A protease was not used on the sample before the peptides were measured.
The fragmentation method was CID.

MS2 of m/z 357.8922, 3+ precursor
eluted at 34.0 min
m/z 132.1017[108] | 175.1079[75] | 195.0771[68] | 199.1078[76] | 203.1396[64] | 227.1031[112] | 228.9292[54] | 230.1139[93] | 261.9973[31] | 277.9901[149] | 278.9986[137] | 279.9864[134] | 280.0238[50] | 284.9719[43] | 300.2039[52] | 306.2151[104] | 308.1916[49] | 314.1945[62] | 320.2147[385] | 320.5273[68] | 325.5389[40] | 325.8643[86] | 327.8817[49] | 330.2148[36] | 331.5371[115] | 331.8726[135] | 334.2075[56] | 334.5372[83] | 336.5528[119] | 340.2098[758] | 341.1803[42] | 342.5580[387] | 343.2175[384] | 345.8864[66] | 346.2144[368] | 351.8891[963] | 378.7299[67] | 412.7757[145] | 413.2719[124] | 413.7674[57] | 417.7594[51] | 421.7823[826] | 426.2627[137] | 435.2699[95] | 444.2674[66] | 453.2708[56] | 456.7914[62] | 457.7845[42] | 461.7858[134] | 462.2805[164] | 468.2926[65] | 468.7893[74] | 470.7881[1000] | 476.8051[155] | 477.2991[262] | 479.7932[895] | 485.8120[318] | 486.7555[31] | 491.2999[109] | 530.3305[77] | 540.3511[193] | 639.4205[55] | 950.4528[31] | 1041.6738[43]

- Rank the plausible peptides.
  TQNKRKIAL
Reliability: highly likely, 95%

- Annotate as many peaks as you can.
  [(132.10, "y1"), (203.14, "y2"), (230.11, "b2"), (351.89, "precursor-H2O³⁺"), (378.73, "b6²⁺"), (413.27, "y7-NH3²⁺"), (421.78, "y7²⁺"), (426.26, "b7-H2O²⁺"), (435.27, "b7²⁺"), (461.79, "b8-H2O²⁺"), (470.79, "b8²⁺"), (477.30, "y8-NH3²⁺"), (485.81, "y8²⁺")]